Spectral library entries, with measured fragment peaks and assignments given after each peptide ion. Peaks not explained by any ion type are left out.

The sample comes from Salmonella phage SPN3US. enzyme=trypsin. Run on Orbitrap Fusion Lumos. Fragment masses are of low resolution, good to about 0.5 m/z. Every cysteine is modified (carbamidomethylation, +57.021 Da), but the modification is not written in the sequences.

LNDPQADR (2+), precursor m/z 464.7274
> 157.07 65 = y1-H2O+
> 175.11 207 = y1+
> 210.09 261 = b2-H2O+
> 273.22 68 = y2-NH3+
> 293.70 171 = y5++
> 326.27 76 = b3-NH3+
> 343.22 164 = b3+
> 361.15 114 = y3+
> 408.16 53 = y7++
> 489.26 89 = y4+
> 569.29 73 = y5-NH3+
> 586.33 1000 = y5+
> 587.30 85 = y5+ isotope
> 701.34 293 = y6+
> 815.38 354 = y7+
Match probability: 0.99

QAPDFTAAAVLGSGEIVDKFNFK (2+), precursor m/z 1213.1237
> 129.07 366 = y1-H2O+
> 147.25 317 = y1+
> 200.19 333 = b2+
> 294.18 367 = y2+
> 395.18 291 = b4-NH3+
> 408.32 628 = y3+
> 555.35 769 = y4+
> 643.30 855 = b6-NH3+
> 683.44 1000 = y5+
> 713.39 334 = b7-H2O+
> 714.37 378 = b7-NH3+
> 731.30 326 = b7+
> 785.35 782 = b8-NH3+
> 798.37 754 = y6+
> 802.51 399 = b8+
> 855.36 272 = b9-H2O+
> 873.37 293 = b9+
> 897.57 312 = y7+
> 1113.75 867 = y21++
> 1196.64 290 = y10+
> 1204.40 622 = parent-H2O++
> 1340.68 411 = y12+
> 1453.79 441 = y13+
Match probability: 0.99